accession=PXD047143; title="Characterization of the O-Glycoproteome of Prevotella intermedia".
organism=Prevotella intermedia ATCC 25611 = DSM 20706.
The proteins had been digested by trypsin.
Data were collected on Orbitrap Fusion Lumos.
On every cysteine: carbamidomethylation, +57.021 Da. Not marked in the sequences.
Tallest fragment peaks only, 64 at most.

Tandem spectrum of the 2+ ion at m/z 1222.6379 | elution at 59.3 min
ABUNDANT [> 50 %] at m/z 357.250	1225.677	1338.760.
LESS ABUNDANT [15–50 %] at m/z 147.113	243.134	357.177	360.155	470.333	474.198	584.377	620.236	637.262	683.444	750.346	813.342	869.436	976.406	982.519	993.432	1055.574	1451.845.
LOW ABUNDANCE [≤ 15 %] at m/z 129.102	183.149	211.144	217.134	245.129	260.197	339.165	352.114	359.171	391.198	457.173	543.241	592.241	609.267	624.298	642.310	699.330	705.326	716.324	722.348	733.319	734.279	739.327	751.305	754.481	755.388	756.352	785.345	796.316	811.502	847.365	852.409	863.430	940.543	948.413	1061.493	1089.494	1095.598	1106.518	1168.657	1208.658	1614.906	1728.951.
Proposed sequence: LENPFDNYIIGLDEGAVNIPLK
Confidence: 0.50
Other contenders: LENPFDNYILGLDEGAVNIPLK (confidence 0.50)
Neutral mass: 2443.261 Da
Labelled peaks under the best match: 357.250 y3, 1225.677 y12, 1338.760 y13, 474.198 internal-NPFD, 360.155 internal-PFD, 1451.845 y14, 637.262 internal-PFDNY, 584.377 y5, 357.177 b3, 813.342 b7-NH3, 993.432 b8, 1055.574 y10, 243.134 b2, 750.346 internal-PFDNYI, 976.406 b8-NH3, 147.113 y1, 683.444 y6, 470.333 y4, 940.543 y9, 1614.906 y15, 183.149 internal-IP-CO, 260.197 y2, 1168.657 y11, 811.502 y8, 391.198 internal-NYI, 359.171 internal-NPF, 211.144 internal-IP, 1089.494 b9-NH3, 716.324 b6, 1728.951 y16, 217.134 internal-PF-CO, 1208.658 y12-NH3, 1106.518 b9, 129.102 y1-H2O, 245.129 internal-PF, 754.481 y7, 339.165 b3-H2O